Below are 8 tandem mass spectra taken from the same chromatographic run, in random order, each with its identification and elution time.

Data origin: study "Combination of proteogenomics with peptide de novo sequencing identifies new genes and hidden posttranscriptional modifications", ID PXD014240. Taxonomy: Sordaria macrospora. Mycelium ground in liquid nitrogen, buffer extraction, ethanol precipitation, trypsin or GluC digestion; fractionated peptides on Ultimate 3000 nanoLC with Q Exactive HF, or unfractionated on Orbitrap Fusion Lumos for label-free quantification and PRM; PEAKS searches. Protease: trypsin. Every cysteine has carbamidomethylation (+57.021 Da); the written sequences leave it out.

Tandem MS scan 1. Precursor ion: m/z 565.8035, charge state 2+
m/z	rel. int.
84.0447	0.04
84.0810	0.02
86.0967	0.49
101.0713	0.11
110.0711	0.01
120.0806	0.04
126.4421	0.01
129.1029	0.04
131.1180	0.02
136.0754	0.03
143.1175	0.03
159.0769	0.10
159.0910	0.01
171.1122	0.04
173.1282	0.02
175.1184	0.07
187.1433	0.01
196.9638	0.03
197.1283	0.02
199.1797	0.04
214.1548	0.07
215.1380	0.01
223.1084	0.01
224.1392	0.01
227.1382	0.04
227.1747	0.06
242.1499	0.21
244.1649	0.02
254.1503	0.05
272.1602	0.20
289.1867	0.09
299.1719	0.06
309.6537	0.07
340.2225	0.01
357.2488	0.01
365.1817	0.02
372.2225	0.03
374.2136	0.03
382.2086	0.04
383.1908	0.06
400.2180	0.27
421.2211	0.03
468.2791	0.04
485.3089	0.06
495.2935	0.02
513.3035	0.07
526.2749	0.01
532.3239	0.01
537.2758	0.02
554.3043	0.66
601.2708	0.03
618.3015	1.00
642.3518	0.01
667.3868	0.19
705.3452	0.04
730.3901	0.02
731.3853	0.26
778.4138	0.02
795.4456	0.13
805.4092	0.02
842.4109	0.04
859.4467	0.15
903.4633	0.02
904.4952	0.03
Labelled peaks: 175.1184 -> y(1), 374.2136 -> y(3), 618.3015 -> y(5), 309.6537 -> y(5)²⁺, 731.3853 -> y(6), 859.4467 -> y(7), 159.0769 -> b(2), 272.1602 -> b(3), 400.2180 -> b(4), 513.3035 -> b(5), 554.3043 -> y(5)-CH4SO, 601.2708 -> y(5)-NH3, 667.3868 -> y(6)-CH4SO, 795.4456 -> y(7)-CH4SO, 842.4109 -> y(7)-NH3, 254.1503 -> b(3)-H2O, 382.2086 -> b(4)-H2O, 383.1908 -> b(4)-NH3, 495.2935 -> b(5)-H2O, 244.1649 -> a(3), 372.2225 -> a(4), 485.3089 -> a(5), 143.1175 -> internal GL-CO, 171.1122 -> internal GL, 214.1548 -> internal LQ-CO, 242.1499 -> internal LQ, 299.1719 -> internal GLQ, 84.0447 -> immonium Q-NH3, 86.0967 -> immonium L/I, 101.0713 -> immonium Q
Peptide candidates:
1. TGLQIPM[+15.9949]AQR 0.99
Retention time: 40.2 min

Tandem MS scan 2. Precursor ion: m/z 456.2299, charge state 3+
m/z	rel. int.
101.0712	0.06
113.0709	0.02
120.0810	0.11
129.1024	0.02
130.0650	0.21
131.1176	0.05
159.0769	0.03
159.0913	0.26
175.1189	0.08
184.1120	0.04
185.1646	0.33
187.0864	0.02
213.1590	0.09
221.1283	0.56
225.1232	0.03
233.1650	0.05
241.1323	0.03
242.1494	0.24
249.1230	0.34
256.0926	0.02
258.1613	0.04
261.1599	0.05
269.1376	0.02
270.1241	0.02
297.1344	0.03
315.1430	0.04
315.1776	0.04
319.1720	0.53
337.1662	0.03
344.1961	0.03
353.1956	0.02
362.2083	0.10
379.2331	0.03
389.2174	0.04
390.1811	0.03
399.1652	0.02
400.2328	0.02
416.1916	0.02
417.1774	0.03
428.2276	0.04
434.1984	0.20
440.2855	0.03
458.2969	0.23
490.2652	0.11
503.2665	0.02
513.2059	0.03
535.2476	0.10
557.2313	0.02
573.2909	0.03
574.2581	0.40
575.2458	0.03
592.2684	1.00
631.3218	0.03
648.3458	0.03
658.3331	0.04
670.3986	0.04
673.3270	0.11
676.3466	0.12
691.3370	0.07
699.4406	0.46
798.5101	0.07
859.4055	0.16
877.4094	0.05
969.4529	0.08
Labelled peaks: 175.1189 -> y(1), 319.1720 -> y(3), 434.1984 -> y(4), 535.2476 -> y(5), 592.2684 -> y(6), 691.3370 -> y(7), 877.4094 -> y(8), 249.1230 -> b(2), 362.2083 -> b(3), 490.2652 -> b(4), 676.3466 -> b(5), 416.1916 -> y(4)-H2O, 417.1774 -> y(4)-NH3, 574.2581 -> y(6)-H2O, 575.2458 -> y(6)-NH3, 673.3270 -> y(7)-H2O, 337.1662 -> y(7)-H2O²⁺, 859.4055 -> y(8)-H2O, 344.1961 -> b(3)-H2O, 658.3331 -> b(5)-H2O, 221.1283 -> a(2), 648.3458 -> a(5), 159.0769 -> internal GT, 233.1650 -> internal FI-CO, 242.1494 -> internal IQ, 261.1599 -> internal FI, 315.1430 -> internal QW, 389.2174 -> internal FIQ, 428.2276 -> internal IQW, 101.0712 -> immonium Q, 120.0810 -> immonium F, 159.0913 -> immonium W
Peptide candidates:
1. TFIQWVGTDGSR 0.99
Retention time: 56.3 min

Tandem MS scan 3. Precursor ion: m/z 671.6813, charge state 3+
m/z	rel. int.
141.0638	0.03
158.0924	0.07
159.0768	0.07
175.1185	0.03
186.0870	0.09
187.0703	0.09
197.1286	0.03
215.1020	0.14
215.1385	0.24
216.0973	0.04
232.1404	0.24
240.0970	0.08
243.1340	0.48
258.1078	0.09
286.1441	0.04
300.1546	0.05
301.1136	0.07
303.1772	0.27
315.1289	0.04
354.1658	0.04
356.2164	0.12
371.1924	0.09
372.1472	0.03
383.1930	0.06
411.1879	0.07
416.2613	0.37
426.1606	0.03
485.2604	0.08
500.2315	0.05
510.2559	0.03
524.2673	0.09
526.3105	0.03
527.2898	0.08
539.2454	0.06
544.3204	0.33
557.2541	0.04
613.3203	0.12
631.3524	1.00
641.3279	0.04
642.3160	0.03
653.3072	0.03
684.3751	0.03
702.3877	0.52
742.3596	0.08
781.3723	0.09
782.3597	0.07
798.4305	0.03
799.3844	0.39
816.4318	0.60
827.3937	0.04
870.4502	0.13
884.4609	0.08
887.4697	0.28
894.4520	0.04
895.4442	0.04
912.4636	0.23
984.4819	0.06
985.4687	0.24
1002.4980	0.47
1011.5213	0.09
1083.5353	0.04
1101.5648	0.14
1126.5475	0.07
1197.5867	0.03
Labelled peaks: 175.1185 -> y(1), 232.1404 -> y(2), 303.1772 -> y(3), 416.2613 -> y(4), 544.3204 -> y(5), 631.3524 -> y(6), 702.3877 -> y(7), 816.4318 -> y(8), 887.4697 -> y(9), 1002.4980 -> y(10), 1101.5648 -> y(11), 243.1340 -> b(2), 356.2164 -> b(3), 485.2604 -> b(4), 613.3203 -> b(5), 742.3596 -> b(6), 799.3844 -> b(7), 912.4636 -> b(8), 1197.5867 -> b(11), 158.0924 -> y(1)-NH3, 527.2898 -> y(5)-NH3, 684.3751 -> y(7)-H2O, 798.4305 -> y(8)-H2O, 870.4502 -> y(9)-NH3, 984.4819 -> y(10)-H2O, 985.4687 -> y(10)-NH3, 781.3723 -> b(7)-H2O, 782.3597 -> b(7)-NH3, 894.4520 -> b(8)-H2O, 895.4442 -> b(8)-NH3, 215.1385 -> a(2), 159.0768 -> internal AS, 186.0870 -> internal AN, 187.0703 -> internal EG, 215.1020 -> internal VD, 216.0973 -> internal SQ, 240.0970 -> internal EQ-H2O, 258.1078 -> internal EQ, 300.1546 -> internal EGL, 301.1136 -> internal DAN, 315.1289 -> internal QEG, 371.1924 -> internal LEQ, 500.2315 -> internal ELEQ
Peptide candidates:
1. LELEQEGLVDANASQLAGR 0.99
Retention time: 61.1 min

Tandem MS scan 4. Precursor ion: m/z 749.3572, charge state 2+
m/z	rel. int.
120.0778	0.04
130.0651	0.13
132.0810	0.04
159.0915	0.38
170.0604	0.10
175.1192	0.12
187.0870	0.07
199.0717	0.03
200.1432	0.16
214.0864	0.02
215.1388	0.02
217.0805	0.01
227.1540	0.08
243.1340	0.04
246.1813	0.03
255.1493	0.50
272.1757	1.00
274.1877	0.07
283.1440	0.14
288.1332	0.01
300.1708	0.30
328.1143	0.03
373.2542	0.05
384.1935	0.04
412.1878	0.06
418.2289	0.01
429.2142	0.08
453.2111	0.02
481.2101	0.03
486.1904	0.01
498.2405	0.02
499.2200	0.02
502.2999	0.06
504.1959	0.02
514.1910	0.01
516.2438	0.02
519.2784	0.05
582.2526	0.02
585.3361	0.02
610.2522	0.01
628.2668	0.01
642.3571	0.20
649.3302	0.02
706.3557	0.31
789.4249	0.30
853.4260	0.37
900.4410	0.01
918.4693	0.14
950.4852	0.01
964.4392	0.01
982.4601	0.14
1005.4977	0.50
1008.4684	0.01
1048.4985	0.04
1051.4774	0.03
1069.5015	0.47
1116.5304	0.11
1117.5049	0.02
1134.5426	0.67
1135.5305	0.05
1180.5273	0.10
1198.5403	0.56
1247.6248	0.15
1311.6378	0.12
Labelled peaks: 175.1192 -> y(1), 274.1877 -> y(2), 373.2542 -> y(3), 502.2999 -> y(4), 649.3302 -> y(5), 706.3557 -> y(6), 853.4260 -> y(7), 982.4601 -> y(8), 1069.5015 -> y(9), 1198.5403 -> y(10), 1311.6378 -> y(11), 300.1708 -> b(2), 429.2142 -> b(3), 516.2438 -> b(4), 585.3361 -> y(5)-CH4SO, 642.3571 -> y(6)-CH4SO, 789.4249 -> y(7)-CH4SO, 918.4693 -> y(8)-CH4SO, 1005.4977 -> y(9)-CH4SO, 1051.4774 -> y(9)-H2O, 1134.5426 -> y(10)-CH4SO, 1180.5273 -> y(10)-H2O, 1247.6248 -> y(11)-CH4SO, 498.2405 -> b(4)-H2O, 272.1757 -> a(2), 199.0717 -> internal ES-H2O, 215.1388 -> internal LE-CO, 217.0805 -> internal ES, 243.1340 -> internal LE, 159.0915 -> immonium W
Peptide candidates:
1. WLESEFGM[+15.9949]EVVR 0.99
Retention time: 58.9 min

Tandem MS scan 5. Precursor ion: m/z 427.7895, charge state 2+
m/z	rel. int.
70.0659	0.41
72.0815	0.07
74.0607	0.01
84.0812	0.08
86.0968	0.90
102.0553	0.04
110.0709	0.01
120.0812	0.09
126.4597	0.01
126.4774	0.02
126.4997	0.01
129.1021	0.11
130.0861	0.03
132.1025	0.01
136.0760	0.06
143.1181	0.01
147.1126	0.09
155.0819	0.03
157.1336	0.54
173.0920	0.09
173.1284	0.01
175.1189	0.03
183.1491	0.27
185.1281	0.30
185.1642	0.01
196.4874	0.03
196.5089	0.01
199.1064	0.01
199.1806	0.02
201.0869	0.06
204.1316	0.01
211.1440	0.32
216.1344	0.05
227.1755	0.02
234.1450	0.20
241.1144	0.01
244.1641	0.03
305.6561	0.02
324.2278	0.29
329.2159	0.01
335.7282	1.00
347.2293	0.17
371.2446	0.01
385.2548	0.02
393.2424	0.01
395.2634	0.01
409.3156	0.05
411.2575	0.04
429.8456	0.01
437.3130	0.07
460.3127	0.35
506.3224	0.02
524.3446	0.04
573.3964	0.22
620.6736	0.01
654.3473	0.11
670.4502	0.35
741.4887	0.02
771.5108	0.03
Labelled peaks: 147.1126 -> y(1), 234.1450 -> y(2), 347.2293 -> y(3), 460.3127 -> y(4), 573.3964 -> y(5), 670.4502 -> y(6), 335.7282 -> y(6)²⁺, 741.4887 -> y(7), 371.2446 -> y(7)²⁺, 185.1281 -> b(2), 395.2634 -> b(4), 129.1021 -> y(1)-H2O, 130.0861 -> y(1)-NH3, 216.1344 -> y(2)-H2O, 329.2159 -> y(3)-H2O, 157.1336 -> a(2), 183.1491 -> internal PL-CO, 199.1806 -> internal LI-CO, 211.1440 -> internal PL, 227.1755 -> internal LI, 324.2278 -> internal PLI, 437.3130 -> internal PLII, 524.3446 -> internal PLIIS, 70.0659 -> immonium P, 84.0812 -> immonium K-NH3, 86.0968 -> immonium L/I
Peptide candidates:
1. LAPLIISK 0.99
Retention time: 44.4 min

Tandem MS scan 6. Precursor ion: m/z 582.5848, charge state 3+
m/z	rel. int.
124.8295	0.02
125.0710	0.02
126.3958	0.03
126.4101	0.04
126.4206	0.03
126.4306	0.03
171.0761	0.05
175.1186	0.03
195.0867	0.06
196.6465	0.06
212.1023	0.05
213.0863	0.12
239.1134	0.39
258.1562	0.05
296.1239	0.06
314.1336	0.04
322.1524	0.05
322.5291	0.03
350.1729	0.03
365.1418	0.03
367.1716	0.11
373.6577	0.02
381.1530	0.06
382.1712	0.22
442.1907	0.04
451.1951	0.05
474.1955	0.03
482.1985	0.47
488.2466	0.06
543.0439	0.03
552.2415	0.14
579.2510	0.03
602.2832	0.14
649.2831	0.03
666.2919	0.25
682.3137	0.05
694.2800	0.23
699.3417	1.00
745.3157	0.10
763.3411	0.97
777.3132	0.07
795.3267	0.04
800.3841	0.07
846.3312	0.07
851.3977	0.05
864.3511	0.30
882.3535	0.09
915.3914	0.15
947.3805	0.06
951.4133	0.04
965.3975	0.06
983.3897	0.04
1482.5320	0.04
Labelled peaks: 175.1186 -> y(1), 322.1524 -> y(2), 451.1951 -> y(3), 552.2415 -> y(4), 666.2919 -> y(5), 763.3411 -> y(6), 382.1712 -> y(6)²⁺, 951.4133 -> y(8), 239.1134 -> b(2), 367.1716 -> b(3), 482.1985 -> b(4), 579.2510 -> b(5), 694.2800 -> b(6), 795.3267 -> b(7), 882.3535 -> b(8), 983.3897 -> b(9), 258.1562 -> y(2)-CH4SO, 488.2466 -> y(4)-CH4SO, 699.3417 -> y(6)-CH4SO, 745.3157 -> y(6)-H2O, 350.1729 -> y(6)-CH4SO²⁺, 373.6577 -> y(6)-NH3²⁺, 800.3841 -> y(7)-CH4SO, 777.3132 -> b(7)-H2O, 864.3511 -> b(8)-H2O, 965.3975 -> b(9)-H2O, 212.1023 -> internal PN, 213.0863 -> internal DP, 296.1239 -> internal PDT-H2O, 314.1336 -> internal PDT, 381.1530 -> internal HQD, 442.1907 -> internal PNTE
Peptide candidates:
1. THQDPDTSTPNTEM[+15.9949]R 0.99
Retention time: 3.5 min

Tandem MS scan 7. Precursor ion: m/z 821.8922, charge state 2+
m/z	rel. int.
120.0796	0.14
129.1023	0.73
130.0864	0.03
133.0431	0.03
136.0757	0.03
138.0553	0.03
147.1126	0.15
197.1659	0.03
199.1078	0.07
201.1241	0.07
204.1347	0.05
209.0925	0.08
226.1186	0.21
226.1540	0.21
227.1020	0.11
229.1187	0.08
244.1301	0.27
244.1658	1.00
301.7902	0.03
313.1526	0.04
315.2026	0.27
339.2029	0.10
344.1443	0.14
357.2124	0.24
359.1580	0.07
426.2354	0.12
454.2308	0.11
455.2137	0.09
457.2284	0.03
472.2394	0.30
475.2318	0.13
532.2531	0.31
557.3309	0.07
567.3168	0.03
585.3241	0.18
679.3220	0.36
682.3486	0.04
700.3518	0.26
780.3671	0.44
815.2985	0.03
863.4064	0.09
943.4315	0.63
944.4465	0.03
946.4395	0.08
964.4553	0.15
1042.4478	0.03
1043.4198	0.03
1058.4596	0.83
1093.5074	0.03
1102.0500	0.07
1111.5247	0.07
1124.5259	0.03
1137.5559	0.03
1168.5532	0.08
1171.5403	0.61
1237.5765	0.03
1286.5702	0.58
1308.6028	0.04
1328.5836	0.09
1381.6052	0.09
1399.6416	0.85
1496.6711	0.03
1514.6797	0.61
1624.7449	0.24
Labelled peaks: 147.1126 -> y(1), 244.1658 -> y(2), 315.2026 -> y(3), 475.2318 -> y(4), 532.2531 -> y(5), 679.3220 -> y(6), 780.3671 -> y(7), 943.4315 -> y(8), 1058.4596 -> y(9), 1171.5403 -> y(10), 1286.5702 -> y(11), 1514.6797 -> y(13), 244.1301 -> b(2), 357.2124 -> b(3), 472.2394 -> b(4), 585.3241 -> b(5), 700.3518 -> b(6), 863.4064 -> b(7), 964.4553 -> b(8), 1111.5247 -> b(9), 1168.5532 -> b(10), 1328.5836 -> b(11), 1496.6711 -> b(13), 129.1023 -> y(1)-H2O, 130.0864 -> y(1)-NH3, 226.1540 -> y(2)-H2O, 226.1186 -> b(2)-H2O, 227.1020 -> b(2)-NH3, 339.2029 -> b(3)-H2O, 454.2308 -> b(4)-H2O, 455.2137 -> b(4)-NH3, 567.3168 -> b(5)-H2O, 946.4395 -> b(8)-H2O, 1093.5074 -> b(9)-H2O, 1381.6052 -> b(12)-H2O, 557.3309 -> a(5), 201.1241 -> internal DL-CO, 229.1187 -> internal DL, 344.1443 -> internal DLD, 457.2284 -> internal DLDL, 120.0796 -> immonium F, 133.0431 -> immonium C(cam), 136.0757 -> immonium Y
Peptide candidates:
1. KDLDLDYTFGCAPK 0.99
Retention time: 48.6 min

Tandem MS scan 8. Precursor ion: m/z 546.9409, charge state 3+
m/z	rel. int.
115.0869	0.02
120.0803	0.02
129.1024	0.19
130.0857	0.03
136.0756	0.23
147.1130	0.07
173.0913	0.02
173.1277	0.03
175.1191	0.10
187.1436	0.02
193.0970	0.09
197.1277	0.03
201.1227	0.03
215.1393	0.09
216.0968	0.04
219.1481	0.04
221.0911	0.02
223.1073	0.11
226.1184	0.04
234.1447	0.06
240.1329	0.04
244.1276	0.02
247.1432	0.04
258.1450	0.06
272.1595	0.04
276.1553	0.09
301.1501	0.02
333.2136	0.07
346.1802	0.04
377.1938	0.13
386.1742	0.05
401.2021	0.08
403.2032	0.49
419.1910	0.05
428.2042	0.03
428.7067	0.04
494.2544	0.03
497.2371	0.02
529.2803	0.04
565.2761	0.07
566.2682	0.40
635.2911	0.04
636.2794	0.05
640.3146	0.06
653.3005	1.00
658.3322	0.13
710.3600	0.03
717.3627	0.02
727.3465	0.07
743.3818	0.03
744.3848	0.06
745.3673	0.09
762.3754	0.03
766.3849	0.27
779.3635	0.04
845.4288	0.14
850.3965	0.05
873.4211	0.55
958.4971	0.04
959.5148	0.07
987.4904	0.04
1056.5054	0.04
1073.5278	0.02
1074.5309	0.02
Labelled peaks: 175.1191 -> y(1), 346.1802 -> y(3), 403.2032 -> y(4), 566.2682 -> y(5), 653.3005 -> y(6), 766.3849 -> y(7), 221.0911 -> b(2), 377.1938 -> b(3), 658.3322 -> b(6), 745.3673 -> b(7), 873.4211 -> b(8), 1073.5278 -> b(10), 386.1742 -> y(4)-NH3, 635.2911 -> y(6)-H2O, 636.2794 -> y(6)-NH3, 640.3146 -> b(6)-H2O, 727.3465 -> b(7)-H2O, 428.2042 -> b(8)-H2O²⁺, 1056.5054 -> b(10)-NH3, 193.0970 -> a(2), 845.4288 -> a(8), 173.1277 -> internal IS-CO, 201.1227 -> internal IS, 216.0968 -> internal SQ, 497.2371 -> internal PPSSQ, 136.0756 -> immonium Y, 1074.5309 -> b(10) 13C
Peptide candidates:
1. GYRPPSSQISYGGNR 0.90
Retention time: 20.4 min